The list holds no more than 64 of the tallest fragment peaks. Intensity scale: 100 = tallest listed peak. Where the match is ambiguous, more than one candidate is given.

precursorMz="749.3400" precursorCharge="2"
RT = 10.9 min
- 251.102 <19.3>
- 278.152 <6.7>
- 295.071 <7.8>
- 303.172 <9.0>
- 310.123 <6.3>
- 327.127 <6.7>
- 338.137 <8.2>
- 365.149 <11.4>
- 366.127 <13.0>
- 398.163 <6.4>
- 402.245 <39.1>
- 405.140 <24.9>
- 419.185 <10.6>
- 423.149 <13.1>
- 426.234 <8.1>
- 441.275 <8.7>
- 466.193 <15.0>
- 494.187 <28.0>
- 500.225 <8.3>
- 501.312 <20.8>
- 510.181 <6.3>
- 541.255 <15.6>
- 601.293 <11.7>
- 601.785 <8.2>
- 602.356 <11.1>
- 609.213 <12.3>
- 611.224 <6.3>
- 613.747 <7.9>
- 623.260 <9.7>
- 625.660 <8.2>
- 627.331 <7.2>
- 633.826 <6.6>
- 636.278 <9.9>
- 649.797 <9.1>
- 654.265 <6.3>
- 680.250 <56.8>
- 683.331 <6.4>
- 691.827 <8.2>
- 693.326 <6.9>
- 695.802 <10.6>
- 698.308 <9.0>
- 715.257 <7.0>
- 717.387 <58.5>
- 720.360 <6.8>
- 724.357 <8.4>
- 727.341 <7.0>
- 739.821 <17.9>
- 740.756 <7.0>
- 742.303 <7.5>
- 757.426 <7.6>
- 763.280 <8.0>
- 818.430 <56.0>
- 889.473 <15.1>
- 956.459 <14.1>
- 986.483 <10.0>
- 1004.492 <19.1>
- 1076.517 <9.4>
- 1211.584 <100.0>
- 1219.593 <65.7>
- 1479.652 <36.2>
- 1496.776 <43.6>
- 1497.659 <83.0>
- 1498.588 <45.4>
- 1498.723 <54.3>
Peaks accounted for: y2 at 303.172, y3 at 402.245, y4 at 501.312, y5 at 602.356, y6 at 717.387, y7 at 818.430, y8 at 889.473, y9 at 1004.492, y12 at 1219.593, y13^2 at 691.827, b3 at 366.127, b4 at 423.149, b5 at 494.187, b6 at 609.213, b7 at 680.250, y9-H2O at 986.483, y12-H2O^2 at 601.293, y12-NH3^2 at 601.785, b4-H2O at 405.140, b8-H2O at 763.280, a2 at 251.102, a3 at 338.137, a5 at 466.193
Sequence: DYSGAN(deam)ATDTVVQR
ID confidence: confident
Molecular formula: C61H96N18O26; Mass error: -5.9 ppm; Backbone bonds with an ion: 12 of 13; Taxon: Akkermansia muciniphila; Residues whose order the peaks leave open: Q13-R14

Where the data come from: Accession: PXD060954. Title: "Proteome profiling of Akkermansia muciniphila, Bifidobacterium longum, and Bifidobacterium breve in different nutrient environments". The biological source of the sample is Akkermansia muciniphila ATCC BAA-835. Recorded for this sample: strain: ATCC BAA-835; treatment: monoculture; medium: BHI base medium; material: cell pellet; time: 24 h. Proteins were cut into peptides with trypsin. Spectra from timsTOF Pro.